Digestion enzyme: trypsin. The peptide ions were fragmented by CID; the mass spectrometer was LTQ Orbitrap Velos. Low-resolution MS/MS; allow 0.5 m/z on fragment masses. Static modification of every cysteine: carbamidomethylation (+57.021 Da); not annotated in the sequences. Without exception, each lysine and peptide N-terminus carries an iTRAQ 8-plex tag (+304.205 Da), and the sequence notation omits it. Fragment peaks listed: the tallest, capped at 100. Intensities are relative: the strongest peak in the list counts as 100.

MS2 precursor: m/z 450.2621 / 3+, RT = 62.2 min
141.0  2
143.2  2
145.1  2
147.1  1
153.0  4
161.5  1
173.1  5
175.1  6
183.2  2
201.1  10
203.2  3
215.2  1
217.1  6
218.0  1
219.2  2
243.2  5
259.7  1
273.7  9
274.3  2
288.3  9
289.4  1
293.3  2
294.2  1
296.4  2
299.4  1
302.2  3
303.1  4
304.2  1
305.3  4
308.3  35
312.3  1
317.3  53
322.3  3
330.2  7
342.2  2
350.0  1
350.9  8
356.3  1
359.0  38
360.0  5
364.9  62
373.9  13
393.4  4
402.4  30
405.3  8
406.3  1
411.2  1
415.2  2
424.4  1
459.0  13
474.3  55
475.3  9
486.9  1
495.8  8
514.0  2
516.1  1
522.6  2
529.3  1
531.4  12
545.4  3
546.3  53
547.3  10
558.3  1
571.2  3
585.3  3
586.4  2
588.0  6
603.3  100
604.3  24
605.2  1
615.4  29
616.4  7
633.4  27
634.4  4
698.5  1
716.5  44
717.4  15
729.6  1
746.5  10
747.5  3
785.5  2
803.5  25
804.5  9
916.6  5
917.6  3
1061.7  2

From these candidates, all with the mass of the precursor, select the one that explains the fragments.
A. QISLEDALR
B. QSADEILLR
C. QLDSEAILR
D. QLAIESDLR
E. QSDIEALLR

Answer: A (QISLEDALR). Looking at matched b and y ions, we get 16 for A, 10 for B, 10 for C, 9 for D and 8 for E.

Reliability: almost certain, 99%
Assignments: 175.1: y1; 288.3: y2; 474.3: y4; 603.3: y5; 302.2: y5(2+); 716.5: y6; 359.0: y6(2+); 803.5: y7; 402.4: y7(2+); 916.6: y8; 459.0: y8(2+); 546.3: b2; 273.7: b2(2+); 633.4: b3; 317.3: b3(2+); 746.5: b4; 373.9: b4(2+); 495.8: b6(2+); 531.4: b7(2+); 588.0: b8(2+); 585.3: y5-H2O; 785.5: y7-H2O; 615.4: b3-H2O; 364.9: b4-H2O(2+); 405.3: a1; 475.3: y4 M+1; 547.3: b2 M+1; 586.4: y5-H2O M+1; 604.3: y5 M+1; 634.4: b3 M+1; 717.4: y6 M+1; 747.5: b4 M+1; 804.5: y7 M+1; 917.6: y8 M+1